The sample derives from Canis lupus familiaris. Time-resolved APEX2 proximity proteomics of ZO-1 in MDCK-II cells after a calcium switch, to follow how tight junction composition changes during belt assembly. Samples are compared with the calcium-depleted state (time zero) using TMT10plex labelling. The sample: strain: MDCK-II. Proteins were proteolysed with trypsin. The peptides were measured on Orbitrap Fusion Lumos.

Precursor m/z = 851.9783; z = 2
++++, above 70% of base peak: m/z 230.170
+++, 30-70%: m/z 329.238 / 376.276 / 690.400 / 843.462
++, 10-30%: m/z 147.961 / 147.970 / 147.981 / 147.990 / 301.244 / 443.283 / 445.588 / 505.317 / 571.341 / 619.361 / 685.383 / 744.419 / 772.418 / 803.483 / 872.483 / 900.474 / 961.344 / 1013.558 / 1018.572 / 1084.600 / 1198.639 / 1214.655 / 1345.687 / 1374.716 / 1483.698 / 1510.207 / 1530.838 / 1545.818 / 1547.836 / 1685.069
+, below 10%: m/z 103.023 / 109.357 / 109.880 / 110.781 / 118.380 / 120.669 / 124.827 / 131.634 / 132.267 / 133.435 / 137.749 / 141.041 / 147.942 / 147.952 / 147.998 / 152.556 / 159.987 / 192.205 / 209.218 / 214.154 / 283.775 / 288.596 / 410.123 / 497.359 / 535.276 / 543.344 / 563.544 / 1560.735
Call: (+229.16)-VNQNSQLANEK(+229.16), 99%
Modified residues: a TMT 6/10/11-plex tag on the N-terminus and a TMT 6/10/11-plex tag on K11
Theoretical neutral mass: 1701.9415 Da
Bond coverage: 10 of 10
Organism: Canis lupus
Observed mass: 1701.942 Da
Ion assignments: whole tag = 230.170, a1 = 301.244, b1 = 329.238, y1 = 376.276, b2 = 443.283, y2 = 505.317, a3 = 543.344, b3 = 571.341, y3 = 619.361, b4 = 685.383, y4 = 690.400, a5 = 744.419, b5 = 772.418, y5 = 803.483, p-NH3++ = 843.462, a6 = 872.483, b6 = 900.474, b7 = 1013.558, y7 = 1018.572, b8 = 1084.600, b9 = 1198.639, y10 = 1374.716